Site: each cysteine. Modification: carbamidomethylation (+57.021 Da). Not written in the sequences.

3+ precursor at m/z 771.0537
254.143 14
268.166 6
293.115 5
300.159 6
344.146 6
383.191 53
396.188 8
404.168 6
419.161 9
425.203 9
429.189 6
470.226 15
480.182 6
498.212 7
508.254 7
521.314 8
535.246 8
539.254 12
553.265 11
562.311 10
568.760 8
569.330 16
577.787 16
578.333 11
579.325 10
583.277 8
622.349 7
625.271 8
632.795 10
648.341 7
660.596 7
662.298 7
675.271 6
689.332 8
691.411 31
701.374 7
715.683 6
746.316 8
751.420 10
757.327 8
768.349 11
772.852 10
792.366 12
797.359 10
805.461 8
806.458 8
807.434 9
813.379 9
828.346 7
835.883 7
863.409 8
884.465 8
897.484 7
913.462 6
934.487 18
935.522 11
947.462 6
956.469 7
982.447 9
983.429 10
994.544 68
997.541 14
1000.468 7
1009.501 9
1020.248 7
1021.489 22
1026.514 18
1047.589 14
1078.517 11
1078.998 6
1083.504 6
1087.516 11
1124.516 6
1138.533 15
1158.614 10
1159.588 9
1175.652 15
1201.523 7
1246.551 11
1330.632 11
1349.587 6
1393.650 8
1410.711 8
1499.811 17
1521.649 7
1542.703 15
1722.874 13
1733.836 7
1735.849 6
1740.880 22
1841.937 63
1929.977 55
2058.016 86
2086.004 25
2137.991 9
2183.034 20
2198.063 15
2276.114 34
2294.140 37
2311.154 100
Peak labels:
  2311.154 p
  2058.016 y17
  1841.937 y15
  383.191 b3
  691.411 y6
  1740.880 y14
  934.487 y8
  470.226 b4
  1175.652 y10
  1047.589 y9
  1722.874 y14-H2O
  578.333 y5
  553.265 b5-H2O
  1246.551 b10-H2O
  1158.614 y10-NH3
  579.325 y10-H2O++
  632.795 b10++
  813.379 b7
  982.447 b8-NH3
  568.760 b9++
  805.461 y7
  689.332 b11++
  521.314 y4
  508.254 internal HQLE
  956.469 y16-NH3++
  1733.836 b14
  648.341 y11-NH3++
  429.189 internal QNW
Shortlist:
* (+26.02)-INESTQNWHQLENIGNFIK	probable, 90%
Calculated mass: 2310.1393 Da
Bonds covered: 12 of 18
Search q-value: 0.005
Source protein: Calponin-1 (CNN1, P51911)
Position in protein: 75-93
Taxon: Homo sapiens
Order not shown by the fragments: I1-N2, Q6-N7, W8-H9, N16-K19

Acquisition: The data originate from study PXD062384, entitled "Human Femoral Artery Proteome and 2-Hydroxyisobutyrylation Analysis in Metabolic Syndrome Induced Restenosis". Organism: Homo sapiens. Protease used: trypsin. Spectra from timsTOF Pro. Multiply charged fragments may be listed at their singly charged m/z, since the data were charge-deconvoluted.